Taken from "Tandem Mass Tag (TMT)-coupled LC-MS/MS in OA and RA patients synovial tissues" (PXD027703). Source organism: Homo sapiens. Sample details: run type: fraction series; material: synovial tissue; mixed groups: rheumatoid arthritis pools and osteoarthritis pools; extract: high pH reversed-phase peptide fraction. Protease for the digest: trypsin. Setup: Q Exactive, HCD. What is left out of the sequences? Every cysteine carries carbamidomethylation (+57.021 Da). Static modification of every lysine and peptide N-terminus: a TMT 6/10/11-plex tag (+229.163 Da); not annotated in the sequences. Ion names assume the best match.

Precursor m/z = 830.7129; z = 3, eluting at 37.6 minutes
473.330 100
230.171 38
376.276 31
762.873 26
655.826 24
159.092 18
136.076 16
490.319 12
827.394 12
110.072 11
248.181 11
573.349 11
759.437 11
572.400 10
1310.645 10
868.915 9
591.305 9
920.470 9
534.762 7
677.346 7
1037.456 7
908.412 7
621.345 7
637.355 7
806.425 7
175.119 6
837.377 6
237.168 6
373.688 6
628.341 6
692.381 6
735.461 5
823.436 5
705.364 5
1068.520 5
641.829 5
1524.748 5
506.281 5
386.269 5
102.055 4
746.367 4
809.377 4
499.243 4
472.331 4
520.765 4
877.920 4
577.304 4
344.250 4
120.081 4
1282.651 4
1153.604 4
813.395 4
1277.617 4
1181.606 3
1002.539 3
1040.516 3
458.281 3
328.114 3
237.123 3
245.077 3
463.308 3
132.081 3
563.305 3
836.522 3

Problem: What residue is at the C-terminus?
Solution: That is lysine (K).

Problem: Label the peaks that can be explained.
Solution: 102.055 immonium E, 120.081 immonium F, 159.092 immonium W, 230.171 tag ion, 376.276 y1, 490.319 y2, 506.281 b2, 563.305 b3, 637.355 y3, 677.346 b4, 759.437 y4-CH4SO, 809.377 a5, 823.436 y4, 837.377 b5, 908.412 b6, 1002.539 y6-CH4SO, 1037.456 b7

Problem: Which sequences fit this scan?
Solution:
1. FEGNCAEQDGSGWWM[Oxidation]NK (prob. 0.99)

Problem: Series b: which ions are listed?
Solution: b2, b3, b4, b5, b6 and b7.

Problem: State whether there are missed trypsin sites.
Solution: No, none.

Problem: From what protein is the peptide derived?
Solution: Fibrinogen gamma chain (FGG, P02679), residues 348 to 364.

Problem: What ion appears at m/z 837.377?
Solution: At m/z 837.377: b5, corresponding to the first 5 residues (FEGNC), charge 1+.